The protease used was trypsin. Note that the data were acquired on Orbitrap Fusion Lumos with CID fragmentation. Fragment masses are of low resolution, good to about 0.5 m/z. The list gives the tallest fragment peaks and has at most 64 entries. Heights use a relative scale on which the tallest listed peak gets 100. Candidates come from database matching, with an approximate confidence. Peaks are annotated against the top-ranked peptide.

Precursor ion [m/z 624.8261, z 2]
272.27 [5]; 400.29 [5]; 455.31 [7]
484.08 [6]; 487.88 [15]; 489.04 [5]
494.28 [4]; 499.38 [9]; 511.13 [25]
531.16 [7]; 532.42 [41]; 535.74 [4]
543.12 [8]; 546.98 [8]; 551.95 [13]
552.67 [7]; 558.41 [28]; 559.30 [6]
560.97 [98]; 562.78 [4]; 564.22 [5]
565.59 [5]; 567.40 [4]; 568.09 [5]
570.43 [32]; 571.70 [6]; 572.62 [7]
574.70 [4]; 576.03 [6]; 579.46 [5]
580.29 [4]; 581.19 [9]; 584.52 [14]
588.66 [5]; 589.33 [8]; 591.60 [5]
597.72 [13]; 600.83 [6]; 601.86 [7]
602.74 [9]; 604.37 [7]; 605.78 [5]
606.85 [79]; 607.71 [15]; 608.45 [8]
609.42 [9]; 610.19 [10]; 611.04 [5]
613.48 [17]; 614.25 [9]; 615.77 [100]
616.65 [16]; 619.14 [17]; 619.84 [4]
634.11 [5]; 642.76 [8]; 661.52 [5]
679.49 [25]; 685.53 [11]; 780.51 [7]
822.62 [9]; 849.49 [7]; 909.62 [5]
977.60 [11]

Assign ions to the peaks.
272.27 (y2); 400.29 (y3); 499.38 (y4); 570.43 (y5); 685.53 (y6); 822.62 (y7); 909.62 (y8); 455.31 (y8 2+); 532.42 (y10 2+); 560.97 (y11 2+); 679.49 (b7); 849.49 (b9); 977.60 (b10); 551.95 (y11-H2O 2+); 661.52 (b7-H2O); 615.77 (p-H2O 2+)

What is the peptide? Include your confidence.
KGPGSHDAVQPR (high, 99%)

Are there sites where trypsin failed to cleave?
Cleavage did not occur after K1; the total is 1.

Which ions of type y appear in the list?
y2, y3, y4, y5, y6, y7, y8, y10 and y11.

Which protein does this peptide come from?
RalBP1-associated Eps domain-containing protein 1 (Reps1, O54916), residues 141 to 152.